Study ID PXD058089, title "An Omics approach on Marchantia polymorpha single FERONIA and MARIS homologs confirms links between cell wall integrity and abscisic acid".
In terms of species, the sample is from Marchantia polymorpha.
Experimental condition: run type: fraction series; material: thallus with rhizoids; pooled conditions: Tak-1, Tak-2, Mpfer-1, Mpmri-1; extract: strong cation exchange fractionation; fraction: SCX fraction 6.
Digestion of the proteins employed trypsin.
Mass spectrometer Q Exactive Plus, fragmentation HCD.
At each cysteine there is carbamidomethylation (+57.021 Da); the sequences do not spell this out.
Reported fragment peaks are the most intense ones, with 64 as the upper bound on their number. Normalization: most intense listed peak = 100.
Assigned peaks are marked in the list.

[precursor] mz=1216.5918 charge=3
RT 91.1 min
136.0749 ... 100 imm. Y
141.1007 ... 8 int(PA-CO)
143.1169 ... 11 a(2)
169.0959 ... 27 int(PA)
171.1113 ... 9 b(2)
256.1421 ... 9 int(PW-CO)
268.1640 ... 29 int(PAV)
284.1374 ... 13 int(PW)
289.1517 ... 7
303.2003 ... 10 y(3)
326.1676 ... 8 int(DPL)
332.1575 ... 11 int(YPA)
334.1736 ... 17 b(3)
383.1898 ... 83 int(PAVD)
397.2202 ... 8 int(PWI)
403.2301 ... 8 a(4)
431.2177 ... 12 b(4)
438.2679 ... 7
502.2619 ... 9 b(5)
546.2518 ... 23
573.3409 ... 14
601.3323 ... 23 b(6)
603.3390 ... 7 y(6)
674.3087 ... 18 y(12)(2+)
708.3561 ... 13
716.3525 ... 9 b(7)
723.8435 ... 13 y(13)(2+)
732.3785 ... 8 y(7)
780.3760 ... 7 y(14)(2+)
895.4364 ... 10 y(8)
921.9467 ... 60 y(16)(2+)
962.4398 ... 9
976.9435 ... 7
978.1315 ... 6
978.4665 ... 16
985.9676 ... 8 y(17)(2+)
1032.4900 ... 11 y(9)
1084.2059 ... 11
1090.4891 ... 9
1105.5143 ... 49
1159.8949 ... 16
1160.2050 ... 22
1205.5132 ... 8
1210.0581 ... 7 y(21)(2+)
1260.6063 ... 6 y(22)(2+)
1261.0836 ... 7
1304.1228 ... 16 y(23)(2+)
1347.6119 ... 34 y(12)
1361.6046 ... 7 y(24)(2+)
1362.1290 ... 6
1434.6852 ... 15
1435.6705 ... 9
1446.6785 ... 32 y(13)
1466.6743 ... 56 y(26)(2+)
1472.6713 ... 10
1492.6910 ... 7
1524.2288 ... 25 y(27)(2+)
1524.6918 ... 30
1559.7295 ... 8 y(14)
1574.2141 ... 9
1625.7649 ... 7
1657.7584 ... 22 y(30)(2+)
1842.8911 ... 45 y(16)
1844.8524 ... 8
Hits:
1. GIYPAVDPLDSTSTM(ox)LQPWIVGEEHYETAQGVK | high
Mods: oxidation on M15
Formula: C163H247N39O54S
Calculated monoisotopic mass: 3646.7501 Da
Precursor error: +0.9 ppm
Matched intensity: 71%
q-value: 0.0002
Protein match: ATP synthase subunit beta, chloroplastic (atpB, P06284)
Protein positions: 358-390
Organism: Marchantia polymorpha
Stretches of unproven order: G1-I2, P8-L9, S13-L16, P18-W19, G22-E24, T28-Q30, G31-K33